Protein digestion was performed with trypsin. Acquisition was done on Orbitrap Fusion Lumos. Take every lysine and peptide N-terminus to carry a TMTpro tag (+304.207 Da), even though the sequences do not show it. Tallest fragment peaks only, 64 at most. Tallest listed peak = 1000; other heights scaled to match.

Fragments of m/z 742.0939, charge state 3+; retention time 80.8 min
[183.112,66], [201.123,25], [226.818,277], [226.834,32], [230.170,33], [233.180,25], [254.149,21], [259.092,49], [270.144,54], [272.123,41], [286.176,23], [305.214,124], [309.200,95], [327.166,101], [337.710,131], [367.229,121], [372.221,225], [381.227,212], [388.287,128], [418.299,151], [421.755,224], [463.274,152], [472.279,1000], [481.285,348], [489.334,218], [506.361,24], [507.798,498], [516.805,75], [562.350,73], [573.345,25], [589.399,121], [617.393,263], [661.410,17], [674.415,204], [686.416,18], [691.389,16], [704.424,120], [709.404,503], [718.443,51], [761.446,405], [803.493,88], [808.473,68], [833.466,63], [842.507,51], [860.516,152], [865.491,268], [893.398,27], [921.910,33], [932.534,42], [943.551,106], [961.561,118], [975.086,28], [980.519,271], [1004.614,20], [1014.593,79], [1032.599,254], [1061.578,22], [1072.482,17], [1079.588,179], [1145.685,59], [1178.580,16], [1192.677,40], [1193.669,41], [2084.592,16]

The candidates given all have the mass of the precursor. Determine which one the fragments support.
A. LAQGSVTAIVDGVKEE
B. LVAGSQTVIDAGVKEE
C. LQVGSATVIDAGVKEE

LAQGSVTAIVDGVKEE, labeled A. Matched b and y ions per candidate: 15 for A, 6 for B and 6 for C.

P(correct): 0.99
Peaks accounted for:
y3	709.40
b5	761.45
y6	980.52
y5	865.49
b3	617.39
b8	1032.60
b2	489.33
b4	674.42
y7	1079.59
b6	860.52
b1	418.30
whole tag	305.21
a3	589.40
DGVK internal	704.42
b7	961.56
b7-H2O	943.55
b8-H2O	1014.59
KE internal	562.35
y4	808.47
VT-H2O internal	183.11
b9	1145.69
GVKE internal	718.44
b6-H2O	842.51
y2-H2O	259.09
VDG internal	272.12
y8	1192.68
VT internal	201.12
TAI internal	286.18
y7-H2O	1061.58
y3-H2O	691.39